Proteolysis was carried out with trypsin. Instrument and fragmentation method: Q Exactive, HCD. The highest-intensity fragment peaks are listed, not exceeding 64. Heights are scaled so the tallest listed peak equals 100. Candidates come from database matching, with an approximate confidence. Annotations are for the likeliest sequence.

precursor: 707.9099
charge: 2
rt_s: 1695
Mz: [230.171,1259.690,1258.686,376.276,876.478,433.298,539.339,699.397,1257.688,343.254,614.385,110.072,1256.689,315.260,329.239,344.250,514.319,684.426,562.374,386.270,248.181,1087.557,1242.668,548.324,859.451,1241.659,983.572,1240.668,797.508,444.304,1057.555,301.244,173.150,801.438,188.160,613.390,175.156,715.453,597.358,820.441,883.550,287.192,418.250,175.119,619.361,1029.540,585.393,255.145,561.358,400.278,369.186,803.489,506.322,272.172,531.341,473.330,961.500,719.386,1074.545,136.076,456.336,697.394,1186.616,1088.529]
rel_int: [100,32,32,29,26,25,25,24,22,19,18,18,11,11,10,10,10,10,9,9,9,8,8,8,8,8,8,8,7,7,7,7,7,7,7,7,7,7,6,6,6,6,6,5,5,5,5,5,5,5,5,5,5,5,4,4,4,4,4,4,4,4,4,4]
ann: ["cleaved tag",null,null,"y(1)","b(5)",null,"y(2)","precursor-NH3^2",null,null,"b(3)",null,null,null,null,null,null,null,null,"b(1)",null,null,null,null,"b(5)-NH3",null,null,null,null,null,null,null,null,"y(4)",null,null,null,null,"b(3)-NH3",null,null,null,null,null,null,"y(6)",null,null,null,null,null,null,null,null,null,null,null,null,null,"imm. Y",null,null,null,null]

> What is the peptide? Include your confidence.
[+229.1629]-RLDFDYK[+229.1629]
Estimated confidence: high
Close rivals: -